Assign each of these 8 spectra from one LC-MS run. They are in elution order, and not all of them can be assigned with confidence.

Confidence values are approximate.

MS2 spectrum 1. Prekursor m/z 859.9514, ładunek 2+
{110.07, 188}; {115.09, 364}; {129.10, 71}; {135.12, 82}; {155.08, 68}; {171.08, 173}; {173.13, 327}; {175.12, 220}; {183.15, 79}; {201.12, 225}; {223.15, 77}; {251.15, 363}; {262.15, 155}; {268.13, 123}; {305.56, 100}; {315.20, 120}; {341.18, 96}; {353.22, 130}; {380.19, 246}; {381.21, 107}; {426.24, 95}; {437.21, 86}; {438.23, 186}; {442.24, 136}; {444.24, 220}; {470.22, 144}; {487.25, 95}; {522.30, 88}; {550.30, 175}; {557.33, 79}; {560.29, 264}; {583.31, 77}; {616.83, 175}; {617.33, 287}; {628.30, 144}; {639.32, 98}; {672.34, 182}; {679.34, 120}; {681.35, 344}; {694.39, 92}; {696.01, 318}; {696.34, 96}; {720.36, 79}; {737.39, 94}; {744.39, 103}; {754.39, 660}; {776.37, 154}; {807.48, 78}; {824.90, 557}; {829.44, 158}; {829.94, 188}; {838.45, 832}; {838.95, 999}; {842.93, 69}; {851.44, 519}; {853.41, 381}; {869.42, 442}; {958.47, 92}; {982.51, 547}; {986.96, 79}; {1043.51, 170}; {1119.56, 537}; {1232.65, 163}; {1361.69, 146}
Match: SLR[Deamidated]ELHLDHNQISR
Probability: 0.90
Chemical formula: C72H119N25O24; Share of listed intensity explained: 48%; Residues whose order the peaks leave open: S1-L2, N10-I12
Assigned peaks: imm. H at 110.07; a2 at 173.13; y1 at 175.12; b2 at 201.12; LH-CO internal at 223.15; LH internal at 251.15; y2 at 262.15; b3-NH3 at 341.18; ELH internal at 380.19; b4-NH3 at 470.22; b4 at 487.25; y9++ at 560.29; b5-NH3 at 583.31; y10++ at 616.83; y5 at 617.33; y11-H2O++ at 672.34; y11++ at 681.35; b6-NH3 at 720.36; b6 at 737.39; y6 at 754.39; precursor-NH3++ at 851.44; y7 at 869.42; y8 at 982.51; y9 at 1119.56; y10 at 1232.65; y11 at 1361.69

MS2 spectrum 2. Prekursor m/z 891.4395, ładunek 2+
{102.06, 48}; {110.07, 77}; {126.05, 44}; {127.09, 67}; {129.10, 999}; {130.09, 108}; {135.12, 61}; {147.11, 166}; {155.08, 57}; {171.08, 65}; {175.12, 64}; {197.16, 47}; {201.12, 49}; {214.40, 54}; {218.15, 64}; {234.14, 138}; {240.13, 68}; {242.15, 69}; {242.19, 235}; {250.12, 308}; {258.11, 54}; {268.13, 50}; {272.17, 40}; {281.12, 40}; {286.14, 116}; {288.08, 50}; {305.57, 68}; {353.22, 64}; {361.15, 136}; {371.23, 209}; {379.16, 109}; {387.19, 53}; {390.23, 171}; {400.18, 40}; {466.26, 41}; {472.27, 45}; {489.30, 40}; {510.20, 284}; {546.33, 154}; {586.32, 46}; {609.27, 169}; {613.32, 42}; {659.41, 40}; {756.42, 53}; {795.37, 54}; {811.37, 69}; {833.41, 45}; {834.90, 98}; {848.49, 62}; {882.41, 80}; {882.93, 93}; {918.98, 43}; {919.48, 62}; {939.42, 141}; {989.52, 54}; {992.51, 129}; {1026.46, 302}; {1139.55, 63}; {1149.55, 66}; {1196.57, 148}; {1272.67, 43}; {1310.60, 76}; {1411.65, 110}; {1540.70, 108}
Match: LKETNGLSGSSVVMECK
Probability: 0.99
Chemical formula: C73H128N20O27S2; Share of listed intensity explained: 64%; Residues whose order the peaks leave open: S11-V12
Assigned peaks: imm. E at 102.06; y1-H2O at 129.10; y1-NH3 at 130.09; y1 at 147.11; LS internal at 201.12; b2 at 242.19; y2 at 250.12; b3-H2O at 353.22; y3-H2O at 361.15; b3 at 371.23; y3 at 379.16; b4 at 472.27; y4 at 510.20; b5 at 586.32; y5 at 609.27; b7 at 756.42; y7 at 795.37; y16++ at 834.90; y8 at 882.41; precursor-NH3++ at 882.93; y9 at 939.42; y10 at 1026.46; y11 at 1139.55; y12 at 1196.57; b13 at 1272.67; y13 at 1310.60; y14 at 1411.65; y15 at 1540.70

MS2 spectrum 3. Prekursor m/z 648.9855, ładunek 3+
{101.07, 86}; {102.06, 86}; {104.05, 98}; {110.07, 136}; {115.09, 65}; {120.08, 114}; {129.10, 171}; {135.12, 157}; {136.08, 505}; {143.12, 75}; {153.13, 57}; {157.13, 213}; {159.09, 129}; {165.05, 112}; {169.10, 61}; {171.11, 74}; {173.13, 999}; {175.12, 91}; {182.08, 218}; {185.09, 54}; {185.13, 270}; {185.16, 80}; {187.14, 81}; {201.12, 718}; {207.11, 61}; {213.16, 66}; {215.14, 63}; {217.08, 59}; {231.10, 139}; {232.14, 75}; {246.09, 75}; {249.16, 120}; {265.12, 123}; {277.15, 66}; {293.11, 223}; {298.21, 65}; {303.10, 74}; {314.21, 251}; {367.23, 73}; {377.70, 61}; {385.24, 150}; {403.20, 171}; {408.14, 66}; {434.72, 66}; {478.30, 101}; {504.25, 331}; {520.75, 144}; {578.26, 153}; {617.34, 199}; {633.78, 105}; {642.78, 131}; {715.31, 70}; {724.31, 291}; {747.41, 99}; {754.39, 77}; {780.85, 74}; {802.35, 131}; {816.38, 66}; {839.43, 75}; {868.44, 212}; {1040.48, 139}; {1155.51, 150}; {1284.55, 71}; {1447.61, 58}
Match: TVIAIYEDGDGGHLTGNGR
Probability: 0.99
Chemical formula: C82H129N25O30; Share of listed intensity explained: 76%; Residues whose order the peaks leave open: T1-V2, G9-D10, G16-N17
Assigned peaks: imm. E at 102.06; imm. H at 110.07; imm. Y at 136.08; IA-CO internal at 157.13; a2 at 173.13; y1 at 175.12; IA internal at 185.13; VI-CO internal at 185.16; LT-CO internal at 187.14; b2 at 201.12; VI internal at 213.16; LT internal at 215.14; y2 at 232.14; IY-CO internal at 249.16; YE-CO internal at 265.12; IY internal at 277.15; YE internal at 293.11; IAI internal at 298.21; b3 at 314.21; b4-H2O at 367.23; y7++ at 377.70; b4 at 385.24; y4 at 403.20; YED internal at 408.14; y9++ at 434.72; y5 at 504.25; y11++ at 520.75; y12++ at 578.26; y6 at 617.34; y13-H2O++ at 633.78; y13++ at 642.78; y14-H2O++ at 715.31; y14++ at 724.31; y7 at 754.39; y15++ at 780.85; y16++ at 816.38; y9 at 868.44; y11 at 1040.48; y12 at 1155.51; y13 at 1284.55; y14 at 1447.61

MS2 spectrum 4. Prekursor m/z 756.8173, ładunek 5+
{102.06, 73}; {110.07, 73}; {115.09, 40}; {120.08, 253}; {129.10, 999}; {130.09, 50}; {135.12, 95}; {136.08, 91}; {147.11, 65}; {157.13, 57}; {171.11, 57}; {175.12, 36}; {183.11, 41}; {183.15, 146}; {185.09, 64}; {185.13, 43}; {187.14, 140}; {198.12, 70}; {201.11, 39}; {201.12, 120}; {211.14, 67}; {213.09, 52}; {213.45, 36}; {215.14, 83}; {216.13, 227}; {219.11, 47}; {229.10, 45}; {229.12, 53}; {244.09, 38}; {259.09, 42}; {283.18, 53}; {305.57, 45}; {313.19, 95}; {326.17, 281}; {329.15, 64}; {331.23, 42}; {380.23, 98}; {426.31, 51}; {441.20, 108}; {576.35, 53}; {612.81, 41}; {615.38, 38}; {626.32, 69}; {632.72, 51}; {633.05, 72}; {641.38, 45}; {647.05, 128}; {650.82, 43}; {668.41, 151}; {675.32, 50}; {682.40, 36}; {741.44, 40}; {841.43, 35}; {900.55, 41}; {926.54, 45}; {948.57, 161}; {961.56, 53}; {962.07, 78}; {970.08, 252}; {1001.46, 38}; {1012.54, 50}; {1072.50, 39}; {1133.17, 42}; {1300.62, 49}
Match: SKPSKPSEPMFALDPIDPPGKPVPLN[Deamidated]ITRHTVALK as its M+1 isotope
Probability: 0.60
Could also be: something unlisted 0.40
Assigned peaks: imm. E at 102.06; imm. H at 110.07; imm. F at 120.08; y1-H2O at 129.10; y1-NH3 at 130.09; y1 at 147.11; b2-H2O at 198.12; b2 at 216.13; PGK internal at 283.18; b3 at 313.19; LDP internal at 326.17; y3 at 331.23; PPGK internal at 380.23; DPID internal at 441.20; PPGKPV internal at 576.35; PSKPSE internal at 626.32; y18+++ at 647.05; y6 at 668.41; PMFALD internal at 675.32; y12++ at 682.40; y18-NH3++ at 961.56; y18-NH3++ iso1 at 962.07; y18++ at 970.08

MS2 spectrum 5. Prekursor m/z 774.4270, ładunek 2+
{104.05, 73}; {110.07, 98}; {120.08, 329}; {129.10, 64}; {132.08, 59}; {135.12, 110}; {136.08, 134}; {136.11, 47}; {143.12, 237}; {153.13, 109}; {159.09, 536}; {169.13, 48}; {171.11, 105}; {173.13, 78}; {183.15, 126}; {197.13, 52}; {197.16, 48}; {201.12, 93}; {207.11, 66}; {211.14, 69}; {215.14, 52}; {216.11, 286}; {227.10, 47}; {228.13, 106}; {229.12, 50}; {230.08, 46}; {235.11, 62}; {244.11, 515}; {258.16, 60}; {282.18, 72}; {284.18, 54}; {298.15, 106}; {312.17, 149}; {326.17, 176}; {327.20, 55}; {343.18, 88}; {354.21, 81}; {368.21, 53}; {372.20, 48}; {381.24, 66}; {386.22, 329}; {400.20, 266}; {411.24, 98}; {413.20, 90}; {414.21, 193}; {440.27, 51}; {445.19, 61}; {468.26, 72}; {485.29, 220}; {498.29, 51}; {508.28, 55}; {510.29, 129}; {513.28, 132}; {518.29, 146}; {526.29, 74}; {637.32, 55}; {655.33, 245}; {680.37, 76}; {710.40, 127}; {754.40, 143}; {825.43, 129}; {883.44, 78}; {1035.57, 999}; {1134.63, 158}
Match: GIGWVPIDSLEVEK[Label:13C(6)]
Probability: 0.99
Chemical formula: C65[13C]6H112N16O22; Share of listed intensity explained: 53%; Residues whose order the peaks leave open: G1-I2, P6-I7, S9-L10, V12-E13
Assigned peaks: y1-H2O at 135.12; y1-NH3 at 136.11; a2 at 143.12; y1 at 153.13; imm. W at 159.09; b2 at 171.11; b3 at 228.13; PID internal at 326.17; GWV internal at 343.18; y3 at 381.24; a4 at 386.22; PIDS internal at 413.20; b4 at 414.21; DSLE internal at 445.19; a5 at 485.29; y4 at 510.29; b5 at 513.28; y9++ at 518.29; PIDSL internal at 526.29; PIDSLE internal at 655.33; y6 at 710.40; y7 at 825.43; y9 at 1035.57; y10 at 1134.63

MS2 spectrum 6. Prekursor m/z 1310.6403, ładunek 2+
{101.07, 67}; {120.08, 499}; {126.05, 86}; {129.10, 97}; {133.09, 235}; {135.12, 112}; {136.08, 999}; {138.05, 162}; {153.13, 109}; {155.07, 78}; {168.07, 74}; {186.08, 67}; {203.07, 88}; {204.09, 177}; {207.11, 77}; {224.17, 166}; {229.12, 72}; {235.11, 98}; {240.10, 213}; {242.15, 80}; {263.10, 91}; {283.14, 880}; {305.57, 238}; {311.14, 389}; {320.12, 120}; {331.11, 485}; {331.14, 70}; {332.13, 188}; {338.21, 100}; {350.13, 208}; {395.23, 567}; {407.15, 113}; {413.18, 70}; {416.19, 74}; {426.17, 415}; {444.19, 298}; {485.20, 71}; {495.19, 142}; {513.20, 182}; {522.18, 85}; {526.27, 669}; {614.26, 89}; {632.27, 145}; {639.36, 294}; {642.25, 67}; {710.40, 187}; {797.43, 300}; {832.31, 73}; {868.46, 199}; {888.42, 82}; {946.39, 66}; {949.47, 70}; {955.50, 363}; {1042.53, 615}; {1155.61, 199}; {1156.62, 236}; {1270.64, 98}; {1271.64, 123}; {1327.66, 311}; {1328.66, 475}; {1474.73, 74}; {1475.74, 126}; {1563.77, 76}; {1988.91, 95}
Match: YFDSFGDLSSASAIM[Oxidation]GNAKVKAHGK as its M+3 isotope
Probability: 0.60
Could also be: something unlisted 0.40
Assigned peaks: imm. F at 120.08; y1-H2O at 129.10; imm. Y at 136.08; a2 at 283.14; b2 at 311.14; FGD internal at 320.12; FDS-H2O internal at 332.13; FDS internal at 350.13; DSFG internal at 407.15; b3 at 426.17; a4 at 485.20; b4-H2O at 495.19; b4 at 513.20; b5-H2O at 642.25; b7 at 832.31; y11 at 1156.62

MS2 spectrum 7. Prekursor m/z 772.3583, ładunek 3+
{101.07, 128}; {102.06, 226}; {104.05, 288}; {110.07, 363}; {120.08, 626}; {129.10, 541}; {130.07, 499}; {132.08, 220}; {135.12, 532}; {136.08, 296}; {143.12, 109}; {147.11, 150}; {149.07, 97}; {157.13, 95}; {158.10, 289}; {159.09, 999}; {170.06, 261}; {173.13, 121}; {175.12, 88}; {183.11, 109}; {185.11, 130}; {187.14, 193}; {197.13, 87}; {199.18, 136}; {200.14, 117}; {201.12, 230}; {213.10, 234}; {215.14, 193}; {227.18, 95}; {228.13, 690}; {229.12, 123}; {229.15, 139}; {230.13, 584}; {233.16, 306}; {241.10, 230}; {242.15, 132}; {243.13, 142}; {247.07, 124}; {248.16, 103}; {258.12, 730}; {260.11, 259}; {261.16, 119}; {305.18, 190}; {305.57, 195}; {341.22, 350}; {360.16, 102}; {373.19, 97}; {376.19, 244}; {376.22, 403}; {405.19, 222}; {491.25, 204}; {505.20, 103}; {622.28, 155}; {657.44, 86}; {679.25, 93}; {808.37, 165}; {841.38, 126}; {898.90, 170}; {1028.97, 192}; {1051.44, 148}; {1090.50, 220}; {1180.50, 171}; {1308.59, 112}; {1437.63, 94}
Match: WAFIDMLEKENEWMDAGTK as its M+1 isotope
Probability: 0.99
Chemical formula: C104H152N24O32S2; Share of listed intensity explained: 46%; Residues whose order the peaks leave open: W1-A2, M6-L7, N11-E12
Assigned peaks: imm. E at 102.06; imm. M at 104.05; imm. F at 120.08; y1-H2O at 129.10; y1 at 147.11; imm. W at 159.09; a2 at 230.13; y2 at 248.16; b2 at 258.12; y3 at 305.18; IDM internal at 360.16; FID internal at 376.19; y4 at 376.22; b3 at 405.19; y5 at 491.25; y6 at 622.28; y7 at 808.37; y14++ at 841.38; y15++ at 898.90; y17++ at 1028.97; y9 at 1051.44; y10 at 1180.50; y11 at 1308.59; y12 at 1437.63

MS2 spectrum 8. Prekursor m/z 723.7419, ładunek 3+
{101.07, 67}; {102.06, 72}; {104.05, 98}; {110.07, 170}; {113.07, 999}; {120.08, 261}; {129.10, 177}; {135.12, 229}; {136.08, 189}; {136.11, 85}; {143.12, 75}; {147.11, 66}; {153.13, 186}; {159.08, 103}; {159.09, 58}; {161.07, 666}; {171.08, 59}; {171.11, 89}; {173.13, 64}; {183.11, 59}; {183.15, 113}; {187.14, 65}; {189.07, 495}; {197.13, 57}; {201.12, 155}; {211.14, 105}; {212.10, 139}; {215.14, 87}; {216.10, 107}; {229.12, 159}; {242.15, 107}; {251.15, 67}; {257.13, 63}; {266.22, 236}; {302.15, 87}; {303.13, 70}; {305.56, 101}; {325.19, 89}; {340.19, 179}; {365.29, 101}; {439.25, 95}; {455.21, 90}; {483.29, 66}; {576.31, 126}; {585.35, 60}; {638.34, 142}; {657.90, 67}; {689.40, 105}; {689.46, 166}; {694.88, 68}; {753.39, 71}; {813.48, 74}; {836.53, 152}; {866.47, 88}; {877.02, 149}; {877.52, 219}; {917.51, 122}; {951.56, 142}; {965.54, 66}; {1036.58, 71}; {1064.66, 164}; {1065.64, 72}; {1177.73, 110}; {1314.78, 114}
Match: GMLDPLEVHLLDFPNIVIK[Label:13C(6)]
Probability: 0.99
Chemical formula: C95[13C]6H163N23O27S; Share of listed intensity explained: 50%; Residues whose order the peaks leave open: G1-M2, P5-V8, P14-I16
Assigned peaks: imm. E at 102.06; imm. M at 104.05; imm. H at 110.07; imm. F at 120.08; y1-H2O at 135.12; y1-NH3 at 136.11; y1 at 153.13; a2 at 161.07; b2 at 189.07; y2 at 266.22; b3 at 302.15; PNI internal at 325.19; PLE internal at 340.19; y3 at 365.29; LDPL internal at 439.25; DPLE internal at 455.21; PLEVH internal at 576.31; y11++ at 657.90; PLEVHL internal at 689.40; y6 at 689.46; y7 at 836.53; y15++ at 877.02; y15++ iso1 at 877.52; y8 at 951.56; y10 at 1177.73; y11 at 1314.78

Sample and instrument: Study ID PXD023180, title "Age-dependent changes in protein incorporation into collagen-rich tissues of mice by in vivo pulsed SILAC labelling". The material is from Mus musculus. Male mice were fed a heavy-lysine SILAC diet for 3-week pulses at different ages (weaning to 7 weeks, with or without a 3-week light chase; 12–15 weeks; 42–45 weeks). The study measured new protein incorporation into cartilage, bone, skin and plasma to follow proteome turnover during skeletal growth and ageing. Sample details: treatment: pulsed SILAC heavy lysine diet. The protease used was trypsin. Tandem mass spectra were obtained by HCD.